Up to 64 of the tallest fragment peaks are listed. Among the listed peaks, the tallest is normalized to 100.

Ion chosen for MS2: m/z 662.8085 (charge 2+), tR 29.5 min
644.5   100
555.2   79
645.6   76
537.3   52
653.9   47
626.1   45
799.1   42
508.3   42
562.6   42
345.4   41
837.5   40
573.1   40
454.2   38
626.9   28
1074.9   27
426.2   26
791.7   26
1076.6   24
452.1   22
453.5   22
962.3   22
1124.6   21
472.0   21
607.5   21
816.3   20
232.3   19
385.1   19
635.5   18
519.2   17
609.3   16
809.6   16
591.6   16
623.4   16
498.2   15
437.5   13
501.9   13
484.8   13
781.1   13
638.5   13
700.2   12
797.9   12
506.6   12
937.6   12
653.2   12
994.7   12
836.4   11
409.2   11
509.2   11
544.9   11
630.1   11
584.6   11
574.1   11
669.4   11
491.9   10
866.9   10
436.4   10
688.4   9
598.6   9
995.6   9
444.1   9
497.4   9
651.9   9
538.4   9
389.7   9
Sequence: EAEGTN[Deamidated]DVYIGR, probability 0.85; alternatively EAEGTNDVYIGR picked at isotope +1, probability 0.05
The 1 Da shift has two readings: isotope or deamidation.
Mods: deamidation on N6; Chemical formula: C55H85N15O23; Mass error: +6.2 ppm; Bond coverage: 7 of 11; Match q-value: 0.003; Species: Eubacterium maltosivorans; Order not fixed by the main ion series: E3-T5, N6-D7, G11-R12
Labelled peaks (best match):
mz,ion
232.3,y2
345.4,y3
508.3,y4
509.2,y4 13C
562.6,y10 2+
598.6,y11 2+
607.5,y5
653.9,p-H2O 2+
837.5,y7
962.3,b9-H2O
1124.6,y10

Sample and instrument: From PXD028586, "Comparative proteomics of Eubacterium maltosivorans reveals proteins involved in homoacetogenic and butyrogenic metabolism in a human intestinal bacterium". The sample analysed here came from Eubacterium maltosivorans. Recorded for this sample: material: cells; time: late exponential phase. Digestion: trypsin. Fragmentation: CID; instrument: LTQ Orbitrap. Low-resolution MS/MS; allow 0.5 m/z on fragment masses.